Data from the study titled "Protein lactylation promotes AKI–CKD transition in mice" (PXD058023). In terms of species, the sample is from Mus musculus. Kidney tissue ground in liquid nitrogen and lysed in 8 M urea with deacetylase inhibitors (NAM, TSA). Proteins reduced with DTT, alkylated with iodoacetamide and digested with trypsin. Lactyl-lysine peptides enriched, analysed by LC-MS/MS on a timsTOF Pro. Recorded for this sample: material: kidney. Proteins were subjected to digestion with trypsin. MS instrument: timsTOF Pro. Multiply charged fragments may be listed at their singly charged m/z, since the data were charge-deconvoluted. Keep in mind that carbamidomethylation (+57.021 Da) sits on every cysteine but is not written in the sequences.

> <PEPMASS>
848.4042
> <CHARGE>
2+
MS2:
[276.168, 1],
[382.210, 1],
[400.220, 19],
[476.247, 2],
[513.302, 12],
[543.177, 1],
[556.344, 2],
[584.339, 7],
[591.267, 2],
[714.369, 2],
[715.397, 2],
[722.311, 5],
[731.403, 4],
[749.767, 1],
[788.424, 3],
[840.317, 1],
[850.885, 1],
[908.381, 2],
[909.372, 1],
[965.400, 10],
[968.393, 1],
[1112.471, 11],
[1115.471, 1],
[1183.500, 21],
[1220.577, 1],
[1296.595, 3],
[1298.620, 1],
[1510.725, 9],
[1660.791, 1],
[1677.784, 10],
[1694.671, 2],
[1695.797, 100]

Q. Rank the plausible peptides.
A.
1) GQK[+86.0368]IAFGGEMDEATR, highly likely, 90%

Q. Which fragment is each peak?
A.
ion	m/z
y2	276.168
b3-18	382.210
b3	400.220
y4	476.247
b4	513.302
a5	556.344
b5	584.339
y5	591.267
b6-17	714.369
y6	722.311
b6	731.403
b7	788.424
y8	908.381
y9	965.400
y10	1112.471
y11	1183.500
b11	1220.577
y12	1296.595
y13	1510.725
precursor	1695.797

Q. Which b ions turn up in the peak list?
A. b3, b4, b5, b6, b7 and b11.

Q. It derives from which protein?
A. Aldehyde dehydrogenase family 3 member A2 (Aldh3a2, P47740), residues 297 to 311 (other genes whose proteins hold it: 2).

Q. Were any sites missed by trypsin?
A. Zero missed sites.

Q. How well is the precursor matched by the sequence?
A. Against the calculated m/z of 848.4040, the error is +0.3 ppm.